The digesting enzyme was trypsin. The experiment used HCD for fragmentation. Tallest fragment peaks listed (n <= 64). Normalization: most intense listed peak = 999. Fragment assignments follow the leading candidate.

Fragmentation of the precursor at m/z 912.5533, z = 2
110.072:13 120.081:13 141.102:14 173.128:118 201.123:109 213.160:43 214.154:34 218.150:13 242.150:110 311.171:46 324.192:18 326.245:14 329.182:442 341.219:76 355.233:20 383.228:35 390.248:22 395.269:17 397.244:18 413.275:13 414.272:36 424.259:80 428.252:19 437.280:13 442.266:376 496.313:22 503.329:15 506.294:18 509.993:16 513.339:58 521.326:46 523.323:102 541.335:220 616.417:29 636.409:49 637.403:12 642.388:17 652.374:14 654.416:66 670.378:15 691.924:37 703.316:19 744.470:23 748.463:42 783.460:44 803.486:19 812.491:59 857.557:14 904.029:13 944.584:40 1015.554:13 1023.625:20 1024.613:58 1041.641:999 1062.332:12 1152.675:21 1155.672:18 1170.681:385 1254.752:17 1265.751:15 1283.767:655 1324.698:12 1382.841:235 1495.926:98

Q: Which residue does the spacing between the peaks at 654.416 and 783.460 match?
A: Gap: 129.044 | Match: glutamate (E) | Residue mass: 129.043

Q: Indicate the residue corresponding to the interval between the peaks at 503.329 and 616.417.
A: The interval measures 113.088 and matches leucine or isoleucine (L/I), residue mass 113.084.

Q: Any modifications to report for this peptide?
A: No reportable modification.

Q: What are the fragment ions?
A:
| m/z | ion |
|---|---|
| 390.248 | y(3) |
| 503.329 | y(4) |
| 616.417 | y(5) |
| 744.470 | y(6) |
| 857.557 | y(7) |
| 944.584 | y(8) |
| 1041.641 | y(9) |
| 521.326 | y(9)^2 |
| 1170.681 | y(10) |
| 1283.767 | y(11) |
| 642.388 | y(11)^2 |
| 1382.841 | y(12) |
| 691.924 | y(12)^2 |
| 1495.926 | y(13) |
| 748.463 | y(13)^2 |
| 812.491 | y(14)^2 |
| 201.123 | b(2) |
| 329.182 | b(3) |
| 442.266 | b(4) |
| 541.335 | b(5) |
| 654.416 | b(6) |
| 783.460 | b(7) |
| 1023.625 | y(9)-H2O |
| 1024.613 | y(9)-NH3 |
| 1152.675 | y(10)-H2O |
| 1265.751 | y(11)-H2O |
| 803.486 | y(14)-H2O^2 |
| 311.171 | b(3)-H2O |
| 424.259 | b(4)-H2O |
| 523.323 | b(5)-H2O |
| 636.409 | b(6)-H2O |
| 173.128 | a(2) |
| 414.272 | a(4) |
| 513.339 | a(5) |
| 904.029 | p-NH3^2 |
| 213.160 | internal LV |
| 214.154 | internal LQ-CO |
| 242.150 | internal LQ |
| 326.245 | internal LVL |
| 341.219 | internal QLV |
| 355.233 | internal LQL |

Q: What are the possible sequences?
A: SLQLVLEPSLQLLSRK
Estimated probability: 99%
Other candidates: -